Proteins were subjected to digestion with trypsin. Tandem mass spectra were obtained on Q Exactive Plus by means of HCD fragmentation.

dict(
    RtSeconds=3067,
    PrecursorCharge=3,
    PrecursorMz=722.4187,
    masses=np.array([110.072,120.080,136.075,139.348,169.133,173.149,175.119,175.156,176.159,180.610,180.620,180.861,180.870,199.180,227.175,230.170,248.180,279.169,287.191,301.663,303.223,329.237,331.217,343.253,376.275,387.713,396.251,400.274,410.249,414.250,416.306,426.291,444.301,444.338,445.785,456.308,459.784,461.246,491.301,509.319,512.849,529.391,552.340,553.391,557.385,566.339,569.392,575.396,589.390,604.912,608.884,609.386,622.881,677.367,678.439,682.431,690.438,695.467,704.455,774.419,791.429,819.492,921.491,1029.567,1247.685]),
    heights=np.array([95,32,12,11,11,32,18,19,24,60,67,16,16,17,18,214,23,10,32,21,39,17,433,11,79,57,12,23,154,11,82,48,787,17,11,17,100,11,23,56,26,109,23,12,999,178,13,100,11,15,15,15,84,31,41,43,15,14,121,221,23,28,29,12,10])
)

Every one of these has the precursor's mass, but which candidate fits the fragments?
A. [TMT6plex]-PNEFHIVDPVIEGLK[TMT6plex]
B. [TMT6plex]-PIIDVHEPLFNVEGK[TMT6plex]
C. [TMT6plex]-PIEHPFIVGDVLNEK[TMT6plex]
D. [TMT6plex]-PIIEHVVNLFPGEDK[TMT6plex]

(D)

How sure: high
Matched peaks: y5 (774.419); tag ion (230.170); b8^2+ (566.339); b5^2+ (410.249); b6^2+ (459.784); H immonium (110.072); b9^2+ (622.881); y1 (376.275); y5^2+ (387.713); b7^2+ (509.319); b4 (682.431); F immonium (120.080); y4 (677.367); y6 (921.491); b5 (819.492); y2 (491.301); b3 (553.391); y6^2+ (461.246); y9 (1247.685)